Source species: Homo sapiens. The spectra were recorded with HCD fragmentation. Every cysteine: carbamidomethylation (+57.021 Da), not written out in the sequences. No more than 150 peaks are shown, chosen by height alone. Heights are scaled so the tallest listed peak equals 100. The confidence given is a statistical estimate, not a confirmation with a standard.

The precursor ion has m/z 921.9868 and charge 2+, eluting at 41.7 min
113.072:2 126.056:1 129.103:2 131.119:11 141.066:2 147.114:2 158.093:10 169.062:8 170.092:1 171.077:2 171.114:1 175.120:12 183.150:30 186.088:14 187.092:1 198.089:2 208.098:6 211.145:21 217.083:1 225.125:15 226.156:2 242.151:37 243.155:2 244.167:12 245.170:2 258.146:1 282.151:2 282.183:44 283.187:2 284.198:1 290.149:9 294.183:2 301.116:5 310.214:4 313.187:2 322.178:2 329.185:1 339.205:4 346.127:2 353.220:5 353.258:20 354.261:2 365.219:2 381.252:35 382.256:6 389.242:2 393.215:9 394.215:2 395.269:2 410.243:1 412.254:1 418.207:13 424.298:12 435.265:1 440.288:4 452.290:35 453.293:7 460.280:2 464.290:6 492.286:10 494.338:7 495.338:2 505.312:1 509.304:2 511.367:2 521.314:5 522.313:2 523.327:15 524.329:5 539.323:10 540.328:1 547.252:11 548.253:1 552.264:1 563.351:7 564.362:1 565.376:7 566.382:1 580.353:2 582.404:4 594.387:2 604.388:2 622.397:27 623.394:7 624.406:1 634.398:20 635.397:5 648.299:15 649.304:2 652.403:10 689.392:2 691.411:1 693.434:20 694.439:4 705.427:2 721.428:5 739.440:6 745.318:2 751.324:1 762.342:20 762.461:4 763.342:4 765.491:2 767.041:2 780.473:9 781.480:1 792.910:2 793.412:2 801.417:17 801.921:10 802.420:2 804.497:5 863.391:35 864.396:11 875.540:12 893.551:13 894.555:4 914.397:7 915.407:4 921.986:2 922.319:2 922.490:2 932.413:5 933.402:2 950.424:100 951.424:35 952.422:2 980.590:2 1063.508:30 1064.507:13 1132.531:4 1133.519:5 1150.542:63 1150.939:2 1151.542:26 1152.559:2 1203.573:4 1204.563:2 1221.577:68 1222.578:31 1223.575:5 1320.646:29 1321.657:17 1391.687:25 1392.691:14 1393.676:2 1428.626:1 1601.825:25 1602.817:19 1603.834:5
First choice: LQPIAVASLSTNTEQDR, 99%
Mods: none
Theoretical neutral mass: 1841.9483 Da
Error: +5.8 ppm
Intensity explained: 78%
Backbone bonds with an ion: 15 of 16
Source protein: Protein FAM117B (FAM117B, Q6P1L5)
Species: Homo sapiens
Order not shown by the fragments: L1-Q2
Assignments: 158.093 (y1-NH3), 171.114 (int(AV)), 175.120 (y1), 183.150 (int(PI-CO)), 211.145 (int(PI)), 225.125 (b2-NH3), 242.151 (b2), 243.155 (b2 isotope), 258.146 (int(VAS)), 282.183 (int(PIA)), 283.187 (int(PIA) isotope), 284.198 (int(IAV)), 290.149 (y2), 322.178 (b3-NH3), 329.185 (int(AVAS)), 339.205 (b3), 381.252 (int(PIAV)), 382.256 (int(PIAV) isotope), 410.243 (int(QPIA)), 418.207 (y3), 435.265 (b4-NH3), 452.290 (b4), 453.293 (b4 isotope), 505.312 (b5-H2O), 523.327 (b5), 524.329 (b5 isotope), 539.323 (int(PIAVAS)), 540.328 (int(PIAVAS) isotope), 547.252 (y4), 548.253 (y4 isotope), 604.388 (b6-H2O), 622.397 (b6), 648.299 (y5), 649.304 (y5 isotope), 693.434 (b7), 694.439 (b7 isotope), 745.318 (y6-NH3), 762.342 (y6), 762.461 (b8-H2O), 763.342 (y6 isotope), 780.473 (b8), 781.480 (b8 isotope), 792.910 (y15-NH3^2+), 793.412 (y15-NH3^2+ isotope), 801.417 (y15^2+), 801.921 (y15^2+ isotope), 802.420 (y15^2+ 2nd isotope), 863.391 (y7), 864.396 (y7 isotope), 875.540 (b9-H2O), 893.551 (b9), 894.555 (b9 isotope), 921.986 (prec^2+), 922.490 (prec^2+ isotope), 932.413 (y8-H2O), 933.402 (y8-NH3), 950.424 (y8), 951.424 (y8 isotope), 952.422 (y8 2nd isotope), 980.590 (b10), 1063.508 (y9), 1064.507 (y9 isotope), 1132.531 (y10-H2O), 1133.519 (y10-NH3), 1150.542 (y10), 1151.542 (y10 isotope), 1203.573 (y11-H2O), 1221.577 (y11), 1222.578 (y11 isotope), 1223.575 (y11 2nd isotope), 1320.646 (y12), 1321.657 (y12 isotope), 1391.687 (y13), 1392.691 (y13 isotope), 1601.825 (y15), 1602.817 (y15 isotope), 1603.834 (y15 2nd isotope)